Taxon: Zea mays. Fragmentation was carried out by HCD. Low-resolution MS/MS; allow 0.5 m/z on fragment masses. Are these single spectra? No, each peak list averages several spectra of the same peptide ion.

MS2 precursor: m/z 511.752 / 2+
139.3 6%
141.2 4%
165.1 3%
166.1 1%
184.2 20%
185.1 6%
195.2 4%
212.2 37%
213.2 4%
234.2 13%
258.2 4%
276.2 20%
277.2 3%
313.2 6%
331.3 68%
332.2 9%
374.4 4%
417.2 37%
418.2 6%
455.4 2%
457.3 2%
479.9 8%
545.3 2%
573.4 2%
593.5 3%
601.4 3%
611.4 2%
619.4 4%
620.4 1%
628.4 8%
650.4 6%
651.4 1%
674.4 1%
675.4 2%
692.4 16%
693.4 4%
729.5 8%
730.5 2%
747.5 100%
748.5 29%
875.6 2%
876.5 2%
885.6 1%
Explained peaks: 234.2 is y2 +SK, 331.3 is y3 +P, 593.5 is y5 +FD, 650.4 is y6 +G, 747.5 is y7 +P, 374.4 is y7++, 875.6 is y8 +K, 276.2 is b2 +M[+15.9949]K, 692.4 is b6, 313.2 is y3-H2O, 729.5 is y7-H2O, 258.2 is b2-H2O, 674.4 is b6-H2O, 651.4 is y6 isotope, 693.4 is b6 isotope, 748.5 is y7 isotope
Hits:
#1 M[+15.9949]KPGFDPSK, 99%
Mods: oxidation on M1 | Share of listed intensity explained: 61% | Bonds covered: 6 of 8 | Order not shown by the fragments: F5-D6, S8-K9